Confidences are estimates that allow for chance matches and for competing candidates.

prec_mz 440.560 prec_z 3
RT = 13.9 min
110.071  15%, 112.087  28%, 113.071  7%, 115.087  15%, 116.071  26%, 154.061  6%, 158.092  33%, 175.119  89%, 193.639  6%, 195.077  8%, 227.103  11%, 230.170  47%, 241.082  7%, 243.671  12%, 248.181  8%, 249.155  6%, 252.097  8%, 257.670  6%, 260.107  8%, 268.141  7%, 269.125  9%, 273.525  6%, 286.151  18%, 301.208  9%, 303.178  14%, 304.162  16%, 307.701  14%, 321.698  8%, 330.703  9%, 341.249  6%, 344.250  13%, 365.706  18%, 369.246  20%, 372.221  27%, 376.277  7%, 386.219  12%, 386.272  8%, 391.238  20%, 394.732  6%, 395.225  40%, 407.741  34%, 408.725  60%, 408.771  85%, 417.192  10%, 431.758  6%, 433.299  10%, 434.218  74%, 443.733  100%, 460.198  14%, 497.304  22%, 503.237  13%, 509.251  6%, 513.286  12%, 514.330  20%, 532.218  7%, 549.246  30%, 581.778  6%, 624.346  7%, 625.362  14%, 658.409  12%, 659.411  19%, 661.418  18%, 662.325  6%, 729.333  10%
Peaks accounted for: 175.12 y1 +R, 303.18 y2 +Q, 434.22 y3 +M, 549.25 y4 +N(+0.98), 386.27 b1 +(+229.16)-R, 193.64 b1²⁺, 514.33 b2 +Q, 257.67 b2²⁺, 321.70 b3²⁺ +Q, 386.22 b4²⁺ +E, 443.73 b5²⁺ +N(+0.98), 509.25 b6²⁺ +M, 158.09 y1-NH3, 286.15 y2-NH3, 417.19 y3-NH3, 532.22 y4-NH3, 497.30 b2-NH3, 249.16 b2-NH3²⁺, 625.36 b3-NH3, 112.09 immonium R-NH3, 230.17 intact tag
Putative peptide: (+229.16)-RQQEN(+0.98)MQR
Reliability: 99%
Chemical formula: C49[13C]4H91N18[15N]O18S | Intensity explained: 45% | Backbone bonds with an ion: 7 of 7 | Taxon: Homo sapiens | Observed mass: 1318.658 Da

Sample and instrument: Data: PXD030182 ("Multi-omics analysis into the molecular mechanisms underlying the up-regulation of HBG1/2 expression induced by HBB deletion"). The material is from Homo sapiens. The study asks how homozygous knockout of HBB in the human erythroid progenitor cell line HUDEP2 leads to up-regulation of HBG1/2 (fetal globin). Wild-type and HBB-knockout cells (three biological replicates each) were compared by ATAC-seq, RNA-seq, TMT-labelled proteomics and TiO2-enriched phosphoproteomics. Sample details: strain: HUDEP2; material: cells; mixed conditions: wild type and HBB knockout. Enzyme used for proteolysis: trypsin. Spectra were recorded on LTQ Orbitrap using HCD fragmentation.